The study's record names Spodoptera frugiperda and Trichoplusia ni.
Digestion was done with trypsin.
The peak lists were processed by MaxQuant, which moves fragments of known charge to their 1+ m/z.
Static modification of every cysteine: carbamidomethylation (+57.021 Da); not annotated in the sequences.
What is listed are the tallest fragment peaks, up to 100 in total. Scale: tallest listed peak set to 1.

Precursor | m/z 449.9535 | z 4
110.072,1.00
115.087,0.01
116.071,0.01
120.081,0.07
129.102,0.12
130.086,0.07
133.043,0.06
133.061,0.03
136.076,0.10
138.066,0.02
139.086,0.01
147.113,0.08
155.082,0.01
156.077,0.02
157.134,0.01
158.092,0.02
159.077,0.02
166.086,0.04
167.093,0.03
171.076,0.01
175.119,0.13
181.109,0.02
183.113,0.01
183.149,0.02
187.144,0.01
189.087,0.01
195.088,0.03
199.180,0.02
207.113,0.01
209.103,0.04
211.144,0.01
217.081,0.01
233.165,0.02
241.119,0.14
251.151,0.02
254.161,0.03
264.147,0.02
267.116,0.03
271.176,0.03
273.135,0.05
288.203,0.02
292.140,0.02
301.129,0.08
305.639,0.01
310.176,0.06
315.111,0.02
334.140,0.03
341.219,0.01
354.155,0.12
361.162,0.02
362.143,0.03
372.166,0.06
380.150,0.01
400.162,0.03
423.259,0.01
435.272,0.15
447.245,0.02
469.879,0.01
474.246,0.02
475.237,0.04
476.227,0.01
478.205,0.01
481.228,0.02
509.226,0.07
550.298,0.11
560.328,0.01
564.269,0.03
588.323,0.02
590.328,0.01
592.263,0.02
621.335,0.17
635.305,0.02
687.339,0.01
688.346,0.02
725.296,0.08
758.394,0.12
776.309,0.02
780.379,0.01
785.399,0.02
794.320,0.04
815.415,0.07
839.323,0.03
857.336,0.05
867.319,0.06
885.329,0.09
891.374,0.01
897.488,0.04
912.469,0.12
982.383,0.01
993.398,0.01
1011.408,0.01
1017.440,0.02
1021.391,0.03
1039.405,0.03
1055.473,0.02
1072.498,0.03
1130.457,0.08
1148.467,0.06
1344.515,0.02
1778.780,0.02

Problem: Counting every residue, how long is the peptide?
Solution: 15 residues.

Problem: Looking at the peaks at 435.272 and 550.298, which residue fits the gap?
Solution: gap=115.026; residue=aspartate (D); residue mass=115.027

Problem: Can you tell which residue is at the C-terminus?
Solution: Arginine, i.e. R.

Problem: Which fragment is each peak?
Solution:
175.119  y1
288.203  y2
435.272  y3
550.298  y4
621.335  y5
758.394  y6
815.415  y7
912.469  y8
1072.498  y9
301.129  b2
372.166  b3
509.226  b4
305.639  b5(2+)
725.296  b6
885.329  b7
982.383  b8
1039.405  b9
158.092  y1-NH3
271.176  y2-NH3
1055.473  y9-NH3
354.155  b3-H2O
592.263  b5-H2O
867.319  b7-H2O
1021.391  b9-H2O
1344.515  b12-H2O
273.135  a2
481.228  a4
857.336  a7
1011.408  a9
155.082  internal PG
167.093  internal GH-CO
181.109  internal AH-CO
189.087  internal TD-CO
195.088  internal GH
209.103  internal AH
217.081  internal TD
292.140  internal PGH
315.111  internal CPG
334.140  internal ADF
478.205  internal PGHAD
110.072  immonium H
120.081  immonium F
133.043  immonium C(cam)
136.076  immonium Y

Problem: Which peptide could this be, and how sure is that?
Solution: HYAHTDCPGHADFIR [near certain, 99%]

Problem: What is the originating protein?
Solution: protein-synthesizing GTPase (LOC118279383, A0A9R0DIE7, Spodoptera frugiperda), residues 119 to 133 (shared; other genes: 1).